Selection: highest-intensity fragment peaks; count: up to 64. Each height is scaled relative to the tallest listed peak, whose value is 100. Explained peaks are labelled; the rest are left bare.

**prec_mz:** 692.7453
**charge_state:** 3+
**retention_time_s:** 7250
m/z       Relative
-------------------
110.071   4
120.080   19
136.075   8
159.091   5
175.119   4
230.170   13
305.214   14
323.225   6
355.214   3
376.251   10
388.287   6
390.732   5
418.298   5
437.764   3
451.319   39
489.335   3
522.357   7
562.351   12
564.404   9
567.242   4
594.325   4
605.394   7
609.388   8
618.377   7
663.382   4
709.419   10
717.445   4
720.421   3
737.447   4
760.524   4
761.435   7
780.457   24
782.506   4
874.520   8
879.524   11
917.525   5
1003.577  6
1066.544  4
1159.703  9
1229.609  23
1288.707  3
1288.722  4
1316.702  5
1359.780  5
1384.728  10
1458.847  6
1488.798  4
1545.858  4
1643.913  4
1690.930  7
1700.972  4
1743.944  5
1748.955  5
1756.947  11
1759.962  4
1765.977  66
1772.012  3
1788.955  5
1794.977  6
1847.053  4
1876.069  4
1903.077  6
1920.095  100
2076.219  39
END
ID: not identified
Precursor neutral mass: 2075.214 Da

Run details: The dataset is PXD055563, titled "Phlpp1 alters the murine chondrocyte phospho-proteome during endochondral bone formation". The sample under study is from Mus musculus. Sample conditions: material: chondrocytes; extract: total protein (unenriched); fraction: 01. Protease for the digest: trypsin. Acquisition instrument: Orbitrap Fusion Lumos.